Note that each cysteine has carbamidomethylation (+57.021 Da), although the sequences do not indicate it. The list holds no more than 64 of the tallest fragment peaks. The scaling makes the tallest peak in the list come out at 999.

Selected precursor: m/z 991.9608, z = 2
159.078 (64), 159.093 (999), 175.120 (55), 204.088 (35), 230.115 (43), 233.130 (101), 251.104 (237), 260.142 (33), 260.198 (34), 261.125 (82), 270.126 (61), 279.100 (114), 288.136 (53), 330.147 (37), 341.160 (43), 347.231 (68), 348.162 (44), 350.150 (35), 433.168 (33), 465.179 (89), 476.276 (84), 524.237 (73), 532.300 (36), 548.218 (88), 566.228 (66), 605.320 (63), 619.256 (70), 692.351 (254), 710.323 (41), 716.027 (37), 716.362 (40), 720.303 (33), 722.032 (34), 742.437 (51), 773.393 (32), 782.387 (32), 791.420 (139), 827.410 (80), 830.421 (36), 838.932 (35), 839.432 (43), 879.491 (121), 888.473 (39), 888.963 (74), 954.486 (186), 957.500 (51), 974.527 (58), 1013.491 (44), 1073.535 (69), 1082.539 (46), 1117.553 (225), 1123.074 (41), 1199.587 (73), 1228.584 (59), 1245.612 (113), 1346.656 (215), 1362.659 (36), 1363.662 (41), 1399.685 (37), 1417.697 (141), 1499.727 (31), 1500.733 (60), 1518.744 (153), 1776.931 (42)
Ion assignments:
159.093 immonium W
230.115 internal TQ
251.104 a2+
260.142 internal WT-CO
260.198 y2+
270.126 internal WT-H2O
279.100 b2+
288.136 internal WT
347.231 y3+
350.150 internal YW
465.179 b3+
476.276 y4+
548.218 b4-H2O+
566.228 b4+
605.320 y5+
619.256 b5-H2O+
692.351 y6+
720.303 b6-H2O+
791.420 y7+
954.486 y8+
1117.553 y9+
1228.584 y10-NH3+
1245.612 y10+
1346.656 y11+
1399.685 y12-H2O+
1417.697 y12+
1500.733 y13-H2O+
1518.744 y13+
Candidates, best first: {"DYWTATQYYVSEESLK": "99%"}
Modifications: none
Formula: C91H127N19O31
Cleavages seen: 13 of 15
Precursor neutral mass: 1981.907 Da

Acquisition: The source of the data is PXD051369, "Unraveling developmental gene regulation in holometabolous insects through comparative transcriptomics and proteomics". Species: Bombyx mori. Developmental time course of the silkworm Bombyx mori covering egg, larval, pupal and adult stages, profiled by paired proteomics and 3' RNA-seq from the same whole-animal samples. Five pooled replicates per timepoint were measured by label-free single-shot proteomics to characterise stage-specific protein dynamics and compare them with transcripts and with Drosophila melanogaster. Conditions of this sample: material: whole animal; time: egg, freshly laid (white); stage: egg. The proteins had been digested by trypsin. Precursors were fragmented using HCD; instrument: Orbitrap Exploris 480.